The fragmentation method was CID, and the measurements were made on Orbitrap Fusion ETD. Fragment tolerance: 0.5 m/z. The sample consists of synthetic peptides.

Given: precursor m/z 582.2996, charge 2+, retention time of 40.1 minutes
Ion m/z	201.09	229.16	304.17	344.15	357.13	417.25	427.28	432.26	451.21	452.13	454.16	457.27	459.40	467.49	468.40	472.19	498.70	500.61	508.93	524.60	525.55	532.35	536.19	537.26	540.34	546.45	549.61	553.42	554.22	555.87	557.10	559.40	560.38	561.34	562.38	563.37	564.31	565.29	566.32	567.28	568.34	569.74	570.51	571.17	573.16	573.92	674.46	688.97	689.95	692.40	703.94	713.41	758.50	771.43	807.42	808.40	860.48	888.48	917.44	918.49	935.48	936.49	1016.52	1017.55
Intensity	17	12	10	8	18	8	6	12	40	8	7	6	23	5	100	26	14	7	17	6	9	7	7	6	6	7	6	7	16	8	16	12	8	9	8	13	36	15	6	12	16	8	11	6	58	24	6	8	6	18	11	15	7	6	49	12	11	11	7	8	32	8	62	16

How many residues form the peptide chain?
10 amino acid residues.

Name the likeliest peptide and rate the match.
DIQDLKFGVE (99%)

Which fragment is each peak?
201.09 → a2
229.16 → b2
304.17 → y3
357.13 → b3
451.21 → y4
452.13 → y4 13C
454.16 → b4-H2O
459.40 → b8^2 or y8-H2O^2
468.40 → y8^2
472.19 → b4
508.93 → b9^2
561.34 → y5-H2O
567.28 → b5-H2O
568.34 → b5-NH3
573.16 → parent-H2O^2
674.46 → y6-H2O
692.40 → y6
713.41 → b6
807.42 → y7
808.40 → y7 13C
860.48 → b7
918.49 → y8-NH3
935.48 → y8
936.49 → y8 13C
1016.52 → b9
1017.55 → b9 13C

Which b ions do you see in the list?
b2, b3, b4, b6, b7 and b9.

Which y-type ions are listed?
y3, y4, y6, y7 and y8.

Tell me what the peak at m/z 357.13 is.
That's b3 at m/z 357.13, in other words the first 3 residues (DIQ), charge 1+.